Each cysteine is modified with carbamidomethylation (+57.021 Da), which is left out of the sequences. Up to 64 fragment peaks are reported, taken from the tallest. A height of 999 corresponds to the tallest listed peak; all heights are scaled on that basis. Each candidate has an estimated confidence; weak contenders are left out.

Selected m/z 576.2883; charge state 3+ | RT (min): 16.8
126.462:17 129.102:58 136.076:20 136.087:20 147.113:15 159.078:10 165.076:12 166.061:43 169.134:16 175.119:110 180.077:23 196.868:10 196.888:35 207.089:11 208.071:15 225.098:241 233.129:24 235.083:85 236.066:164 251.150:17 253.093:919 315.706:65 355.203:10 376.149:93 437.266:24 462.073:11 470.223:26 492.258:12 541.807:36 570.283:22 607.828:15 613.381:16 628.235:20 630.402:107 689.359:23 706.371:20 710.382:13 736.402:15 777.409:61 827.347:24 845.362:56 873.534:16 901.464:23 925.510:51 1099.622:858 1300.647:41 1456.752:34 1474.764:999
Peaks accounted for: y1 175.119 | y5 630.402 | y5(2+) 315.706 | y7 873.534 | y7(2+) 437.266 | y9 1099.622 | y10(2+) 607.828 | y11(2+) 689.359 | y12 1474.764 | y12(3+) 492.258 | b2 253.093 | b5 628.235 | y5-NH3 613.381 | y12-H2O 1456.752 | b2-H2O 235.083 | a2 225.098 | p-H2O(3+) 570.283 | int PYD 376.149 | int DPEK 470.223 | immonium Y 136.076
Possible identities: {"DHPYDPEKDSVLRR": "very strong"}
Precursor mass error: -0.2 ppm | Explained intensity: 81% | Bond coverage: 7 of 13 | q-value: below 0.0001 | Measured neutral mass: 1725.843 Da | Order not shown by the fragments: D1-H2, P6-E7, K8-D9, S10-R13

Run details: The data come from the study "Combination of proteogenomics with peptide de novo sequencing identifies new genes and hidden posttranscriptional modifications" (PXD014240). Sampled organism(s): Sordaria macrospora. Experimental condition: strain: R19027 (wild type); genotype: wild type; genome: PRJNA391581; material: mycelium; time: 7 days; medium: BMM liquid medium; method: trypsin digestion, pH 8. Proteolytic enzyme: trypsin.